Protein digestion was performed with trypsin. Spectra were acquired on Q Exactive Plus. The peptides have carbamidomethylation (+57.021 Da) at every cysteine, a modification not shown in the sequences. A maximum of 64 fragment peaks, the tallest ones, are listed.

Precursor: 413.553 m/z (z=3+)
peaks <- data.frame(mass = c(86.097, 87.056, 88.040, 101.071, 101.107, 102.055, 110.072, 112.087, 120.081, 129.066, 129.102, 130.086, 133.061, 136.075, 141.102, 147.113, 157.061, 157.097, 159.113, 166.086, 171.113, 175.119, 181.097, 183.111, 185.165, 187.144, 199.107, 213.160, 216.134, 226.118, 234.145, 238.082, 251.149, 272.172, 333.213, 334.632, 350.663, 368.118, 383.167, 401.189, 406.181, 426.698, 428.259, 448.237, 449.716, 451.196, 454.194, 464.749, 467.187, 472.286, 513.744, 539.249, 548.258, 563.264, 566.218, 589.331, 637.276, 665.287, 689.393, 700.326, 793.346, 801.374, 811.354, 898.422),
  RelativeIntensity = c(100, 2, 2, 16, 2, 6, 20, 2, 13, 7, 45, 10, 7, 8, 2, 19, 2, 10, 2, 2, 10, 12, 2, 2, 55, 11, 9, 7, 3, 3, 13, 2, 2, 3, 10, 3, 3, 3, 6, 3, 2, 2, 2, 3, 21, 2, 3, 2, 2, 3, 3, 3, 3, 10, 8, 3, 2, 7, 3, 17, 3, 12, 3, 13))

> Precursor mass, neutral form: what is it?
1237.637 Da, the result of (m/z minus 1.00728) times 3.

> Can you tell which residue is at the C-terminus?
Lysine, symbol K.

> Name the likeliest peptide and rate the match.
LVGAPTHDDVSK [90%]

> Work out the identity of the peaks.
m/z 147.113: y1
m/z 234.145: y2
m/z 333.213: y3
m/z 448.237: y4
m/z 563.264: y5
m/z 700.326: y6
m/z 350.663: y6 2+
m/z 801.374: y7
m/z 401.189: y7 2+
m/z 898.422: y8
m/z 449.716: y8 2+
m/z 513.744: y10 2+
m/z 213.160: b2
m/z 129.102: y1-H2O
m/z 130.086: y1-NH3
m/z 216.134: y2-H2O
m/z 185.165: a2
m/z 101.071: int. GA-CO
m/z 129.066: int. GA
m/z 157.097: int. VG
m/z 171.113: int. PT-CO
m/z 181.097: int. PT-H2O
m/z 199.107: int. PT
m/z 226.118: int. GAP
m/z 368.118: int. HDD
m/z 451.196: int. PTHD
m/z 467.187: int. HDDV
m/z 566.218: int. PTHDD
m/z 665.287: int. PTHDDV
m/z 86.097: imm. L/I
m/z 88.040: imm. D
m/z 101.107: imm. K
m/z 110.072: imm. H